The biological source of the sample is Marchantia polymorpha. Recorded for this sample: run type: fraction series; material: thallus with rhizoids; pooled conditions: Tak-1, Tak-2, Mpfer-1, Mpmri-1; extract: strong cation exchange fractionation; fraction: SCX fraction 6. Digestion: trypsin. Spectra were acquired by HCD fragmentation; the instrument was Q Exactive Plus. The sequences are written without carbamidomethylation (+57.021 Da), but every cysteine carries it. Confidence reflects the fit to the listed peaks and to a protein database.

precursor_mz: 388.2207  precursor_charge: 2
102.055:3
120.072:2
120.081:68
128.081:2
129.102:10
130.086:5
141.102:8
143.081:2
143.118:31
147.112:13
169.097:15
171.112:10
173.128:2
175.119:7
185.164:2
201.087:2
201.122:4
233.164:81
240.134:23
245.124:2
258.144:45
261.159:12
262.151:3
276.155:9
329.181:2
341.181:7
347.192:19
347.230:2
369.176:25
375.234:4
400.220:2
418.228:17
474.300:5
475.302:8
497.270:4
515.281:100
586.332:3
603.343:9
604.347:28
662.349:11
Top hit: IFPAAEK - 99%
Modified residues: none; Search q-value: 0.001; Source protein: RNA helicase (AXG93_1923s1700, A0A176VDJ7); Species: Marchantia polymorpha
Ion assignments: {"102.06": "E immonium", "120.08": "F immonium", "129.10": "y1-H2O", "130.09": "y1-NH3", "141.10": "PA-CO internal", "143.08": "AA internal", "147.11": "y1", "169.10": "PA internal", "201.09": "AE internal", "233.16": "a2", "240.13": "PAA internal", "258.14": "y5²⁺", "261.16": "b2", "276.16": "y2", "329.18": "y3-H2O", "347.19": "y3", "369.18": "PAAE internal", "400.22": "y4-H2O", "418.23": "y4", "497.27": "y5-H2O", "515.28": "y5", "662.35": "y6"}